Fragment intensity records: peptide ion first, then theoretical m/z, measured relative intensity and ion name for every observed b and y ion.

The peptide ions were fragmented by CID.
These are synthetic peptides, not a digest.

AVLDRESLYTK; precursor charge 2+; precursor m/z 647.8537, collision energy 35
mass_to_charge=248.160; height=26; id=y2
mass_to_charge=284.197; height=2; id=b3
mass_to_charge=399.224; height=4; id=b4
mass_to_charge=411.224; height=25; id=y3
mass_to_charge=448.745; height=44; id=y7(2+)
mass_to_charge=506.259; height=6; id=y8(2+)
mass_to_charge=524.308; height=9; id=y4
mass_to_charge=555.325; height=8; id=b5
mass_to_charge=562.801; height=32; id=y9(2+)
mass_to_charge=574.801; height=10; id=b10(2+)
mass_to_charge=611.340; height=17; id=y5
mass_to_charge=612.335; height=12; id=y10(2+)
mass_to_charge=684.367; height=19; id=b6
mass_to_charge=740.383; height=4; id=y6
mass_to_charge=771.400; height=14; id=b7
mass_to_charge=884.484; height=63; id=b8
mass_to_charge=896.484; height=21; id=y7
mass_to_charge=1011.511; height=7; id=y8
mass_to_charge=1047.547; height=100; id=b9
mass_to_charge=1124.595; height=14; id=y9
mass_to_charge=1148.595; height=42; id=b10

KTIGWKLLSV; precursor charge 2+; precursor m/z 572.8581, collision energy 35
mass_to_charge=205.118; height=47; id=y2
mass_to_charge=230.150; height=13; id=b2
mass_to_charge=318.202; height=12; id=y3
mass_to_charge=343.234; height=20; id=b3
mass_to_charge=400.255; height=13; id=b4
mass_to_charge=414.261; height=8; id=b7(2+)
mass_to_charge=431.286; height=5; id=y4
mass_to_charge=458.287; height=11; id=y8(2+)
mass_to_charge=470.803; height=92; id=b8(2+)
mass_to_charge=508.811; height=10; id=y9(2+)
mass_to_charge=514.319; height=89; id=b9(2+)
mass_to_charge=559.381; height=61; id=y5
mass_to_charge=586.335; height=98; id=b5
mass_to_charge=714.430; height=22; id=b6
mass_to_charge=745.461; height=24; id=y6
mass_to_charge=802.482; height=61; id=y7
mass_to_charge=827.514; height=31; id=b7
mass_to_charge=915.566; height=100; id=y8
mass_to_charge=940.598; height=87; id=b8
mass_to_charge=1016.614; height=97; id=y9
mass_to_charge=1027.630; height=6; id=b9

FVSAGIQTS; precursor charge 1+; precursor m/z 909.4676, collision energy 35
mass_to_charge=334.176; height=1; id=b3
mass_to_charge=335.156; height=10; id=y3
mass_to_charge=405.213; height=1; id=b4
mass_to_charge=448.240; height=6; id=y4
mass_to_charge=462.235; height=9; id=b5
mass_to_charge=505.262; height=10; id=y5
mass_to_charge=575.319; height=78; id=b6
mass_to_charge=576.299; height=33; id=y6
mass_to_charge=663.331; height=78; id=y7
mass_to_charge=703.377; height=77; id=b7
mass_to_charge=762.399; height=2; id=y8
mass_to_charge=804.425; height=100; id=b8

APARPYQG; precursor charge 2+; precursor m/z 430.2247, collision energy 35
mass_to_charge=169.097; height=4; id=b2
mass_to_charge=204.098; height=3; id=y2
mass_to_charge=240.134; height=1; id=b3
mass_to_charge=392.709; height=100; id=b7(2+)
mass_to_charge=394.706; height=43; id=y7(2+)
mass_to_charge=396.235; height=10; id=b4
mass_to_charge=464.214; height=7; id=y4
mass_to_charge=620.315; height=3; id=y5
mass_to_charge=656.352; height=8; id=b6
mass_to_charge=691.352; height=13; id=y6
mass_to_charge=788.405; height=1; id=y7

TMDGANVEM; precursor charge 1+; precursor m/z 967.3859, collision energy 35
mass_to_charge=348.122; height=2; id=b3
mass_to_charge=378.169; height=1; id=y3
mass_to_charge=476.181; height=2; id=b5
mass_to_charge=492.212; height=8; id=y4
mass_to_charge=563.249; height=2; id=y5
mass_to_charge=590.224; height=13; id=b6
mass_to_charge=620.271; height=3; id=y6
mass_to_charge=689.292; height=100; id=b7
mass_to_charge=735.298; height=16; id=y7
mass_to_charge=818.335; height=69; id=b8

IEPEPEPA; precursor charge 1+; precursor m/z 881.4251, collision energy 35
mass_to_charge=413.203; height=26; id=y4
mass_to_charge=469.229; height=3; id=b4
mass_to_charge=639.298; height=100; id=y6
mass_to_charge=695.325; height=18; id=b6
mass_to_charge=768.341; height=1; id=y7
mass_to_charge=792.377; height=1; id=b7

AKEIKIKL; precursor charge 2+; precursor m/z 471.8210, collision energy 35
mass_to_charge=200.139; height=27; id=b2
mass_to_charge=260.197; height=12; id=y2
mass_to_charge=329.182; height=16; id=b3
mass_to_charge=372.255; height=2; id=y6(2+)
mass_to_charge=373.281; height=8; id=y3
mass_to_charge=406.274; height=100; id=b7(2+)
mass_to_charge=436.302; height=18; id=y7(2+)
mass_to_charge=442.266; height=9; id=b4
mass_to_charge=501.376; height=15; id=y4
mass_to_charge=570.361; height=7; id=b5
mass_to_charge=614.460; height=30; id=y5
mass_to_charge=683.445; height=16; id=b6
mass_to_charge=743.503; height=82; id=y6
mass_to_charge=811.540; height=5; id=b7

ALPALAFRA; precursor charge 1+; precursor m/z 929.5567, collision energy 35
mass_to_charge=282.181; height=6; id=b3
mass_to_charge=353.218; height=13; id=b4
mass_to_charge=393.224; height=1; id=y3
mass_to_charge=464.262; height=3; id=y4
mass_to_charge=466.302; height=5; id=b5
mass_to_charge=537.340; height=10; id=b6
mass_to_charge=577.346; height=2; id=y5
mass_to_charge=684.408; height=8; id=b7
mass_to_charge=745.436; height=6; id=y7
mass_to_charge=840.509; height=33; id=b8
mass_to_charge=858.520; height=100; id=y8